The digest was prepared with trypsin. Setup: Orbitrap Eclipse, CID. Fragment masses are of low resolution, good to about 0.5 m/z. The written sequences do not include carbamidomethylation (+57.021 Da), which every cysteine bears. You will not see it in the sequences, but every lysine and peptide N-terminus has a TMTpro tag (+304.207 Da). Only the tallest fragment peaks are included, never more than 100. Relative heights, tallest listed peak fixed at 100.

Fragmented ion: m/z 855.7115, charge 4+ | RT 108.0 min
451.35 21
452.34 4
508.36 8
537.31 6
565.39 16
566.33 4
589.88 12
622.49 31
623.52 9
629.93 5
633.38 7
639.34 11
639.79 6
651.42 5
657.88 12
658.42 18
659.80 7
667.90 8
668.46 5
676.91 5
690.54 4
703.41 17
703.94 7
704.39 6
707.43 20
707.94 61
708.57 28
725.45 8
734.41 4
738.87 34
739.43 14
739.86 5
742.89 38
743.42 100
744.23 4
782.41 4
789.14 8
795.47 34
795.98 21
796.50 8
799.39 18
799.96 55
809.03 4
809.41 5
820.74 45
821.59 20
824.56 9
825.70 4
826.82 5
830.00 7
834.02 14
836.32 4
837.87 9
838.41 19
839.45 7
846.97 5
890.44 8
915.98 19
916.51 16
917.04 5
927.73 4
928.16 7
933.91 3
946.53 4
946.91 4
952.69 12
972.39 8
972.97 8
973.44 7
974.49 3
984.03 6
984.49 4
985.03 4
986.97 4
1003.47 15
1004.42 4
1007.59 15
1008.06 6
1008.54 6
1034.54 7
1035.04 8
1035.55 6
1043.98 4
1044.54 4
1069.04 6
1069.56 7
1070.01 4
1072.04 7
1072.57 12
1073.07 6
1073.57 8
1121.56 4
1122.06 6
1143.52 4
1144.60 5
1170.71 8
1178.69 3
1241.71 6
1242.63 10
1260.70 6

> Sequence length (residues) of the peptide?
30 amino acid residues.

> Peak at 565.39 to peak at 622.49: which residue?
Gap: 57.10 | Match: glycine (G) | Residue mass: 57.02

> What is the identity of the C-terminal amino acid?
Lysine, K.

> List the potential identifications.
EATTSIDGVVGAALVDYTSGMALGTIGGGK
How sure: 0.99
Also possible: none

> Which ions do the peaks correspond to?
451.35 y1 +K, 508.36 y2 +G, 565.39 y3 +G, 622.49 y4 +G, 915.98 y16 2+, 972.97 y17 2+ +L, 1072.57 y20 2+ +GAA, 707.43 b4, 1178.69 b9, 795.47 b14 2+, 452.34 y1 iso1, 566.33 y3 iso1, 623.52 y4 iso1